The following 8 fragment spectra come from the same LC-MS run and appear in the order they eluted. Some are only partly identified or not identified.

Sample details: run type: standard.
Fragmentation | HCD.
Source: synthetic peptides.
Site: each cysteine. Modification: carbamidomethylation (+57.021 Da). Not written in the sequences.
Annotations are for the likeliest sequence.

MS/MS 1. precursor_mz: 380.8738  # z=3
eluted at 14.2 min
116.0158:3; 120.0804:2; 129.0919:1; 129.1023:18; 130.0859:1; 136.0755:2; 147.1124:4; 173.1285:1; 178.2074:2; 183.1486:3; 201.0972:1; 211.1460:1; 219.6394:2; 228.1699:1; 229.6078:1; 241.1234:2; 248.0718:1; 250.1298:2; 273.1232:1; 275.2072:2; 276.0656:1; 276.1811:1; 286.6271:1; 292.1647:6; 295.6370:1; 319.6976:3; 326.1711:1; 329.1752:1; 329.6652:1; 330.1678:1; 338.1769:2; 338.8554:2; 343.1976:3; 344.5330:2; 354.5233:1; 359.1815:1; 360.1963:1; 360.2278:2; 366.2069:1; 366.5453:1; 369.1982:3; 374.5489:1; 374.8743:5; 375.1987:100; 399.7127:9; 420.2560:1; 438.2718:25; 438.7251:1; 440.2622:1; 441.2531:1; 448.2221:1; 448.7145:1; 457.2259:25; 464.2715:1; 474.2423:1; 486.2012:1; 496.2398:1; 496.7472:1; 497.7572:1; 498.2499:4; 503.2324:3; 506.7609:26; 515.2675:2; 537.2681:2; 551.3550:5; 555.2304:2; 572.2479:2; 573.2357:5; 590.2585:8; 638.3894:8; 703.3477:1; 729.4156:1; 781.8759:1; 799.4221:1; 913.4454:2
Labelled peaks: 147.1124 -> y1 +K; 275.2072 -> y2 +K; 438.2718 -> y3 +Y; 219.6394 -> y3^2; 551.3550 -> y4 +I; 276.1811 -> y4^2; 638.3894 -> y5 +S; 319.6976 -> y5^2; 399.7127 -> y6^2 +C; 913.4454 -> y7 +D; 457.2259 -> y7^2; 506.7609 -> y8^2 +V; 338.1769 -> y8^3; 228.1699 -> b2 +KV; 343.1976 -> b3 +D; 503.2324 -> b4 +C; 590.2585 -> b5 +S; 295.6370 -> b5^2; 703.3477 -> b6 +I; 497.7572 -> b8^2 +YK; 129.1023 -> y1-H2O; 130.0859 -> y1-NH3; 448.2221 -> y7-H2O^2; 448.7145 -> y7-NH3^2; 498.2499 -> y8-NH3^2; 211.1460 -> b2-NH3; 326.1711 -> b3-NH3; 486.2012 -> b4-NH3; 572.2479 -> b5-H2O; 573.2357 -> b5-NH3; 286.6271 -> b5-H2O^2; 374.8743 -> prec-H2O^3; 375.1987 -> prec-NH3^3; 248.0718 -> int(CS); 276.0656 -> int(DC); 292.1647 -> int(YK); 136.0755 -> imm. Y
Peptide: KVDCSIYKK
How sure: 99%
Precursor error: -1.1 ppm | Observed mass: 1139.600 Da | Stretches of unproven order: none

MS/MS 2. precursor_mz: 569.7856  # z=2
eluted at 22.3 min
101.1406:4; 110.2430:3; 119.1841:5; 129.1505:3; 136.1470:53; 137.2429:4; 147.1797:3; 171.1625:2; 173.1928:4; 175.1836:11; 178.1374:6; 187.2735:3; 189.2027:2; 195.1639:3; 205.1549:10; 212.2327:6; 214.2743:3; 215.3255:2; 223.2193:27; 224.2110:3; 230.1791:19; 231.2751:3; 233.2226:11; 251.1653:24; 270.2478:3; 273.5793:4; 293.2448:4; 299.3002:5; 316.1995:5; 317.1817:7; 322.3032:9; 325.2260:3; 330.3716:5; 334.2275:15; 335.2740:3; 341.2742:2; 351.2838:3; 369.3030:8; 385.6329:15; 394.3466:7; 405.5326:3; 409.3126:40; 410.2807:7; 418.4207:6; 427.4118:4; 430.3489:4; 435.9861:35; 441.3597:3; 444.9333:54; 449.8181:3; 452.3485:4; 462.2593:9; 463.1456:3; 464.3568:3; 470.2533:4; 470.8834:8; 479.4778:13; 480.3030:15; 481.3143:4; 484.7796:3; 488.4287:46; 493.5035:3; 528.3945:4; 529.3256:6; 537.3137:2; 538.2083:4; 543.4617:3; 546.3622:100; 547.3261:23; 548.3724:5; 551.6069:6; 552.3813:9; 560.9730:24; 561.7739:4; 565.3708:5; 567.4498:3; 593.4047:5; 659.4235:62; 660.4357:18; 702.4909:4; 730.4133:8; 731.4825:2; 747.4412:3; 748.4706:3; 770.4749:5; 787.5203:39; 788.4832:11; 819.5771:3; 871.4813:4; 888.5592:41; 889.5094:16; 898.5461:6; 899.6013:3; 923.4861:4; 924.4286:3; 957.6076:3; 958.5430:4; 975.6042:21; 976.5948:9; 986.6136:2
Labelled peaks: none made
Peptide: YSTQIHSFR
How sure: 60%
Observed mass: 1137.557 Da

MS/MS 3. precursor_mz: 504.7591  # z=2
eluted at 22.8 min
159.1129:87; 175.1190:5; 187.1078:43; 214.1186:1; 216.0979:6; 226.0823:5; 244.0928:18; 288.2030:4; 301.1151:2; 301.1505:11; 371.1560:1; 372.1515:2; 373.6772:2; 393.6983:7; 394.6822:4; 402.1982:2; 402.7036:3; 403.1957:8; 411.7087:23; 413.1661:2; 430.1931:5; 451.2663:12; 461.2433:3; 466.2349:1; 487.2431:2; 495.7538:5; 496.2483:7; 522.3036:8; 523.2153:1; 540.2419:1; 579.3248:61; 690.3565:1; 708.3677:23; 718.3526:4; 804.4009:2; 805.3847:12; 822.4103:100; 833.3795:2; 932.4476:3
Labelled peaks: 175.1190 -> y1 +R; 288.2030 -> y2 +I; 451.2663 -> y3 +Y; 522.3036 -> y4 +A; 579.3248 -> y5 +G; 708.3677 -> y6 +E; 822.4103 -> y7 +N; 411.7087 -> y7^2; 461.2433 -> y8^2 +V; 187.1078 -> b2 +SV; 301.1505 -> b3 +N; 430.1931 -> b4 +E; 690.3565 -> y6-H2O; 804.4009 -> y7-H2O; 805.3847 -> y7-NH3; 402.7036 -> y7-H2O^2; 403.1957 -> y7-NH3^2; 413.1661 -> b4-NH3; 540.2419 -> b6-H2O; 159.1129 -> a2; 402.1982 -> a4; 495.7538 -> prec-H2O^2; 496.2483 -> prec-NH3^2; 214.1186 -> int(VN); 216.0979 -> int(NE-CO); 226.0823 -> int(NE-H2O); 244.0928 -> int(NE); 301.1151 -> int(NEG); 372.1515 -> int(NEGA)
Peptide: SVNEGAYIR
How sure: 99%
Precursor error: +0.0 ppm | Observed mass: 1007.504 Da | Stretches of unproven order: none

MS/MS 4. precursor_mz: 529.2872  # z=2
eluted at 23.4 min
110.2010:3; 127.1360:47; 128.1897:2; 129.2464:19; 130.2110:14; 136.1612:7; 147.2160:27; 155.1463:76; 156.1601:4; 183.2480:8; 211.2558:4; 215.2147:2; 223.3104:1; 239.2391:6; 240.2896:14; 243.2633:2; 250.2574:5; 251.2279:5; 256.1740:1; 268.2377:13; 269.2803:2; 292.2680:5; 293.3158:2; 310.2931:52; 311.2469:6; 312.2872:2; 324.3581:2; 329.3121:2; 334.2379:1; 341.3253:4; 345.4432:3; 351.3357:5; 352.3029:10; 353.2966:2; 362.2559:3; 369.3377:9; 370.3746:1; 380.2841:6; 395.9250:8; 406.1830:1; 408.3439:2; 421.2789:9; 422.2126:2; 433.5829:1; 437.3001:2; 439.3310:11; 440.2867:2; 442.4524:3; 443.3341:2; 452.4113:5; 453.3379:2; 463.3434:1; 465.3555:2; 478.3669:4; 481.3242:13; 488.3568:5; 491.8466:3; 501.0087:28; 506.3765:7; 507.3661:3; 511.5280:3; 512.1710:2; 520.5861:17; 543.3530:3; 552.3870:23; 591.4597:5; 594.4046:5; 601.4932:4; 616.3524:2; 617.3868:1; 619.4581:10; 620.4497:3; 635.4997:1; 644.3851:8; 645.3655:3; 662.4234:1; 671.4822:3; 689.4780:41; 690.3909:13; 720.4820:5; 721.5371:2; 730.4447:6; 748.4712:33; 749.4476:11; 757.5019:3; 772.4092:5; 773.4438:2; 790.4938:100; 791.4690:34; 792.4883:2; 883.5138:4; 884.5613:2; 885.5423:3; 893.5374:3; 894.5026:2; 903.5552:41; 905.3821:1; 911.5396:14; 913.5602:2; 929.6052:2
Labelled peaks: 772.4092 -> y6-H2O
Peptide: GPITHLEYK
How sure: 60%
Observed mass: 1056.560 Da

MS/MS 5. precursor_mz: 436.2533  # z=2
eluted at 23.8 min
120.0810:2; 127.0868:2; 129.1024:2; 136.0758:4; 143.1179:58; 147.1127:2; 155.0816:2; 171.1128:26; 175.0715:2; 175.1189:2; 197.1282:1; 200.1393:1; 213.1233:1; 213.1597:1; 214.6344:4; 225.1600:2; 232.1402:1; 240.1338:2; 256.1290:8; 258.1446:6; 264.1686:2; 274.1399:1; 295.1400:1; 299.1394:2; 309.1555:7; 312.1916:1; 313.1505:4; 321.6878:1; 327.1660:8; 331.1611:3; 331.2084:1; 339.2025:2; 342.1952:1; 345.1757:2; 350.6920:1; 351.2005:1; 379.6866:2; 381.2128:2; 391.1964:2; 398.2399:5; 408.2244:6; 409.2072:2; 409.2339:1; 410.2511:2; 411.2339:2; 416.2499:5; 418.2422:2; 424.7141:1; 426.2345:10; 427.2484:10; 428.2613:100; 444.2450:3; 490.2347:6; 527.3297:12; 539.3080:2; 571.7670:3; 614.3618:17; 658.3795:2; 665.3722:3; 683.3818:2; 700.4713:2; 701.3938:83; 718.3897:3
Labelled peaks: 175.1189 -> y1 +R; 232.1402 -> y2 +G; 331.2084 -> y3 +V; 428.2613 -> y4 +P; 214.6344 -> y4^2; 527.3297 -> y5 +V; 264.1686 -> y5^2; 614.3618 -> y6 +S; 701.3938 -> y7 +S; 351.2005 -> y7^2; 171.1128 -> b2 +GI; 258.1446 -> b3 +S; 345.1757 -> b4 +S; 444.2450 -> b5 +V; 410.2511 -> y4-H2O; 411.2339 -> y4-NH3; 683.3818 -> y7-H2O; 342.1952 -> y7-H2O^2; 240.1338 -> b3-H2O; 327.1660 -> b4-H2O; 426.2345 -> b5-H2O; 143.1179 -> a2; 416.2499 -> a5; 427.2484 -> prec-H2O^2; 175.0715 -> int(SS); 197.1282 -> int(VP); 256.1290 -> int(SSV-H2O); 274.1399 -> int(SSV)
Peptide: GISSVPVGR
How sure: 99%
Precursor error: -0.3 ppm | Observed mass: 870.492 Da | Stretches of unproven order: G1-I2

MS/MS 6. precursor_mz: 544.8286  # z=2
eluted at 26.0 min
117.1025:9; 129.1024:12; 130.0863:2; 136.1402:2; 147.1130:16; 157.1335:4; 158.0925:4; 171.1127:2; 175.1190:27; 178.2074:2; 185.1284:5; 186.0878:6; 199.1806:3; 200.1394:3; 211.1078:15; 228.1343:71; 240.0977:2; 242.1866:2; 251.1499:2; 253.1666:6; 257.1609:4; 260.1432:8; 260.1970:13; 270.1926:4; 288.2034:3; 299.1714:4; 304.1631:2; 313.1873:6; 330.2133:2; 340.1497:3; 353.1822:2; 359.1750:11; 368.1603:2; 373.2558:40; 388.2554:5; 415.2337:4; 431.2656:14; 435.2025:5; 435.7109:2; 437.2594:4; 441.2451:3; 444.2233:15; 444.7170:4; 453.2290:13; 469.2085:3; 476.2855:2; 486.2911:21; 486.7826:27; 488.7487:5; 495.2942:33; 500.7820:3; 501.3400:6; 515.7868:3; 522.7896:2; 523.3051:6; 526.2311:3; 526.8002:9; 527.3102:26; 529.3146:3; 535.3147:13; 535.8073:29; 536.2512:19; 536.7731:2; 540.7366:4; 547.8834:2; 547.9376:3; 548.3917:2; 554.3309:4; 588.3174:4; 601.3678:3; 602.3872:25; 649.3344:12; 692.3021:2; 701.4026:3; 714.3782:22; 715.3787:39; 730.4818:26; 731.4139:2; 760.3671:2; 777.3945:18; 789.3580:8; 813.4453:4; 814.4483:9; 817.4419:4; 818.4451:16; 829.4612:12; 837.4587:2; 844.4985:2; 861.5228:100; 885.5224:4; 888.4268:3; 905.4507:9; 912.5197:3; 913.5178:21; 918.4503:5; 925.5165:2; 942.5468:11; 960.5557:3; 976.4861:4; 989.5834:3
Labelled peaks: 147.1130 -> y1 +K; 260.1970 -> y2 +L; 388.2554 -> y3 +Q; 501.3400 -> y4 +I; 602.3872 -> y5 +T; 730.4818 -> y6 +K; 861.5228 -> y7 +M; 431.2656 -> y7^2; 989.5834 -> y8 +Q; 495.2942 -> y8^2; 228.1343 -> b2 +VQ; 359.1750 -> b3 +M; 588.3174 -> b5 +KT; 701.4026 -> b6 +I; 829.4612 -> b7 +Q; 415.2337 -> b7^2; 942.5468 -> b8 +L; 129.1024 -> y1-H2O; 130.0863 -> y1-NH3; 242.1866 -> y2-H2O; 844.4985 -> y7-NH3; 486.2911 -> y8-H2O^2; 486.7826 -> y8-NH3^2; 211.1078 -> b2-NH3; 925.5165 -> b8-NH3; 200.1394 -> a2; 260.1432 -> int(MK)
Peptide: VQMKTIQLK
How sure: 99%
Precursor error: +0.3 ppm | Observed mass: 1087.643 Da | Stretches of unproven order: none
Further peaks fit a co-eluting peptide: LAQQLTMER, 2+, precursor 545.29. Ions: 175.1190 -> y1; 185.1284 -> b2; 304.1631 -> y2; 313.1873 -> b3; 435.2025 -> y3; 441.2451 -> b4; 536.2512 -> y4; 554.3309 -> b5; 649.3344 -> y5; 777.3945 -> y6; 905.4507 -> y7; 976.4861 -> y8

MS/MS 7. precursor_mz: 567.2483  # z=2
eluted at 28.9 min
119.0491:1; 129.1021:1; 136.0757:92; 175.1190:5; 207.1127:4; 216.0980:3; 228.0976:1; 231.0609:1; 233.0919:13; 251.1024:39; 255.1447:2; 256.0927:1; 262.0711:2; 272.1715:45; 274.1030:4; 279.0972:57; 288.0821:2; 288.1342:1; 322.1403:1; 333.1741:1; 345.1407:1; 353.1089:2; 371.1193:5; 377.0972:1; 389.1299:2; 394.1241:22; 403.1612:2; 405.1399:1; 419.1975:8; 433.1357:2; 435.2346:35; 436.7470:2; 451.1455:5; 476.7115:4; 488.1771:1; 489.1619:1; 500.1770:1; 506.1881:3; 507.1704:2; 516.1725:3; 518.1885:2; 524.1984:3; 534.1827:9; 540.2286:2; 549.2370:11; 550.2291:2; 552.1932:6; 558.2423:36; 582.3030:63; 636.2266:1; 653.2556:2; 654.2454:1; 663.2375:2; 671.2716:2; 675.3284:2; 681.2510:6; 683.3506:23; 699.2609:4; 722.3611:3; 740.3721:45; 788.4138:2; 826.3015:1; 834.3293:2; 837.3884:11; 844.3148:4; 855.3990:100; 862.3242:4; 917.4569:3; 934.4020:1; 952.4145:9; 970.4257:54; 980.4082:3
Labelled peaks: 175.1190 -> y1 +R; 272.1715 -> y2 +P; 435.2346 -> y3 +Y; 582.3030 -> y4 +F; 683.3506 -> y5 +T; 740.3721 -> y6 +G; 855.3990 -> y7 +D; 970.4257 -> y8 +D; 279.0972 -> b2 +YD; 394.1241 -> b3 +D; 451.1455 -> b4 +G; 552.1932 -> b5 +T; 699.2609 -> b6 +F; 862.3242 -> b7 +Y; 255.1447 -> y2-NH3; 333.1741 -> y5-H2O^2; 722.3611 -> y6-H2O; 837.3884 -> y7-H2O; 419.1975 -> y7-H2O^2; 952.4145 -> y8-H2O; 476.7115 -> y8-H2O^2; 433.1357 -> b4-H2O; 534.1827 -> b5-H2O; 681.2510 -> b6-H2O; 844.3148 -> b7-H2O; 251.1024 -> a2; 524.1984 -> a5; 834.3293 -> a7; 558.2423 -> prec-H2O^2; 231.0609 -> int(DD); 256.0927 -> int(DGT-H2O); 274.1030 -> int(DGT); 288.0821 -> int(DDG); 389.1299 -> int(DDGT); 136.0757 -> imm. Y
Peptide: YDDGTFYPR
How sure: 99%
Precursor error: -0.4 ppm | Observed mass: 1132.482 Da | Stretches of unproven order: none

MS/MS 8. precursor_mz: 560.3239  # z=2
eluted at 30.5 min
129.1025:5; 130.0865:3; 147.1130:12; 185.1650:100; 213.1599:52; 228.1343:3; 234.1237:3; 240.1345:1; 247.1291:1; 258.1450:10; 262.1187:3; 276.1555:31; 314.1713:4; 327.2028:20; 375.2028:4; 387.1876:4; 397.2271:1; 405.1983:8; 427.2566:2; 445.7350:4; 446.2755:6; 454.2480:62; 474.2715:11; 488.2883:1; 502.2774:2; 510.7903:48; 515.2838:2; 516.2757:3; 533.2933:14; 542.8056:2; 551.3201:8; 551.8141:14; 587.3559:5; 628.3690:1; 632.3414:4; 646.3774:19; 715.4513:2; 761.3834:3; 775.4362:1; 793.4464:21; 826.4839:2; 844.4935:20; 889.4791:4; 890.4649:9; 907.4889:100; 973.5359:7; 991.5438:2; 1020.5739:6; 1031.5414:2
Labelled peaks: 147.1130 -> y1 +K; 276.1555 -> y2 +E; 405.1983 -> y3 +E; 533.2933 -> y4 +K; 646.3774 -> y5 +L; 793.4464 -> y6 +F; 397.2271 -> y6^2; 907.4889 -> y7 +N; 454.2480 -> y7^2; 1020.5739 -> y8 +I; 510.7903 -> y8^2; 213.1599 -> b2 +VI; 327.2028 -> b3 +N; 474.2715 -> b4 +F; 587.3559 -> b5 +L; 715.4513 -> b6 +K; 844.4935 -> b7 +E; 973.5359 -> b8 +E; 129.1025 -> y1-H2O; 130.0865 -> y1-NH3; 258.1450 -> y2-H2O; 387.1876 -> y3-H2O; 515.2838 -> y4-H2O; 628.3690 -> y5-H2O; 775.4362 -> y6-H2O; 889.4791 -> y7-H2O; 890.4649 -> y7-NH3; 445.7350 -> y7-NH3^2; 502.2774 -> y8-NH3^2; 826.4839 -> b7-H2O; 185.1650 -> a2; 446.2755 -> a4; 551.3201 -> prec-H2O^2; 551.8141 -> prec-NH3^2; 228.1343 -> int(IN); 234.1237 -> int(NF-CO); 262.1187 -> int(NF); 375.2028 -> int(INF); 488.2883 -> int(INFL)
Peptide: VINFLKEEK
How sure: 99%
Precursor error: -0.3 ppm | Observed mass: 1118.633 Da | Stretches of unproven order: none